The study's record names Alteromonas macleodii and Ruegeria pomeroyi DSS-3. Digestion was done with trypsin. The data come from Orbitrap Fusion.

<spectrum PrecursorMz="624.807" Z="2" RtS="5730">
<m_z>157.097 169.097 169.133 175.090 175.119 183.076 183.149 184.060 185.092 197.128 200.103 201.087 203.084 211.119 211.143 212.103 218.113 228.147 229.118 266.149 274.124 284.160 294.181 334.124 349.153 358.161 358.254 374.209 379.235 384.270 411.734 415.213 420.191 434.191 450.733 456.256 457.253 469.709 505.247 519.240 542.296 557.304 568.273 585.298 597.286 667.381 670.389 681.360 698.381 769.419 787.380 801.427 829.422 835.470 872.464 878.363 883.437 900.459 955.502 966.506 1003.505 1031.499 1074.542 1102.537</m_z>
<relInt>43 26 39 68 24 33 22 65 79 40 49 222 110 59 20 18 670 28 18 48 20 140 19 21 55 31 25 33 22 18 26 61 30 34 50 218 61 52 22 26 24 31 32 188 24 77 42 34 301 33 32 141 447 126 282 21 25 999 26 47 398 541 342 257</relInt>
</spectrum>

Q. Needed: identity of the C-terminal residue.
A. That is glutamine (Q).

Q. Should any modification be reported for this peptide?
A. No modification to report.

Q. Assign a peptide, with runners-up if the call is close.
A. ARIDELMAMAQ
Confidence: 99%
Lower-ranked matches: -

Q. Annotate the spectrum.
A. [(218.113, "y2"), (349.153, "y3"), (420.191, "y4"), (228.147, "b2"), (456.256, "b4"), (585.298, "b5"), (698.381, "b6"), (829.422, "b7"), (415.213, "b7++"), (900.459, "b8"), (450.733, "b8++"), (1031.499, "b9"), (1102.537, "b10"), (200.103, "y2-H2O"), (201.087, "y2-NH3"), (211.119, "b2-NH3"), (568.273, "b5-NH3"), (681.360, "b6-NH3"), (883.437, "b8-NH3"), (557.304, "a5"), (670.389, "a6"), (801.427, "a7"), (872.464, "a8"), (1003.505, "a9"), (1074.542, "a10"), (175.090, "int(MA-CO)"), (203.084, "int(MA)"), (229.118, "int(ID)"), (274.124, "int(AMA)"), (334.124, "int(MAM)"), (358.161, "int(IDE)")]

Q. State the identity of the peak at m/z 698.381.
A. That's b6 at m/z 698.381, in other words the first 6 residues (ARIDEL), charge 1+.

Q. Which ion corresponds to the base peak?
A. The identity of the m/z 900.459 peak is b8: the first 8 residues (ARIDELMA), charge 1+.

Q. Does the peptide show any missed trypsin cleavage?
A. 1; cleavage was missed after R2.